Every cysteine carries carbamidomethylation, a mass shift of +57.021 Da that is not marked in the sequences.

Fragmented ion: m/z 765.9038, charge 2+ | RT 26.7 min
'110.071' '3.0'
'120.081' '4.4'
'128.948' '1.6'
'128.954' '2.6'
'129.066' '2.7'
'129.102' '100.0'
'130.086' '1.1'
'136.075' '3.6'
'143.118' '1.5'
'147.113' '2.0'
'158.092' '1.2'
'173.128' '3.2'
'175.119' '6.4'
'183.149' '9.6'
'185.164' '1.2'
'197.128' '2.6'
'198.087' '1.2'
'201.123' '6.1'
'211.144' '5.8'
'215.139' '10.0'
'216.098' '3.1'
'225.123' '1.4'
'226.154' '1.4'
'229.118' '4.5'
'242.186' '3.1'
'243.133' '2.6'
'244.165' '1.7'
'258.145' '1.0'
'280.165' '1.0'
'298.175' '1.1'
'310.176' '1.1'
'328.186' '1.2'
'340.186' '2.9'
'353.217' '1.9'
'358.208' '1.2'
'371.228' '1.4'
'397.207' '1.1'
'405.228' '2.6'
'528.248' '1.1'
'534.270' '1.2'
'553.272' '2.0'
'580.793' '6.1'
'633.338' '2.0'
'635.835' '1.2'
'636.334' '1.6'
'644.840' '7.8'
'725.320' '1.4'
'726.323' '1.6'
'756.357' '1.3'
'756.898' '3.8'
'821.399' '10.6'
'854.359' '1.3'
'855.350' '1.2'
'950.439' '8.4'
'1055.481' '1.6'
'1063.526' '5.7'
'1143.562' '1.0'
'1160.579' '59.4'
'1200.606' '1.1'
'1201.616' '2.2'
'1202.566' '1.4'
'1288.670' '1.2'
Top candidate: ELKPLEGMVEVMR
Posterior probability: 99%
Next best: none in contention
Mods: none
Elemental formula: C66H115N17O20S2
Monoisotopic mass: 1529.7946 Da
Intensity explained: 53%
Bonds covered: 9 of 12
Protein: Peptidase M24 (Cthe_0848, A3DDQ4)
Taxon: Acetivibrio thermocellus
Neutral mass: 1529.793 Da
Order not shown by the fragments: E1-L2, G7-M8, V11-M12
Peak identities: 175.119: y1; 405.228: y3; 534.270: y4; 633.338: y5; 821.399: y7; 950.439: y8; 1063.526: y9; 1160.579: y10; 580.793: y10++; 1288.670: y11; 644.840: y11++; 243.133: b2; 371.228: b3; 158.092: y1-NH3; 1143.562: y10-NH3; 635.835: y11-H2O++; 225.123: b2-H2O; 353.217: b3-H2O; 215.139: a2; 756.898: parent-H2O++; 183.149: int PL-CO; 201.123: int VE-CO; 211.144: int PL; 226.154: int KP; 229.118: int VE; 242.186: int LK; 310.176: int VEV-H2O; 328.186: int VEV; 340.186: int PLE; 397.207: int PLEG; 528.248: int PLEGM; 636.334: y11-H2O++ iso1

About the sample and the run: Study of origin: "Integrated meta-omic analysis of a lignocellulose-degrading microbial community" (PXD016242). The sample: organism: SEM1b microbial consortium (Ruminiclostridium thermocellum, Coprothermobacter proteolyticus, Methanothermobacter thermautotrophicus and others); material: cells from culture; medium: spruce cellulose medium; time: 18 h. Proteolysis was carried out with trypsin. Fragment spectra were generated by HCD and measured on Q Exactive.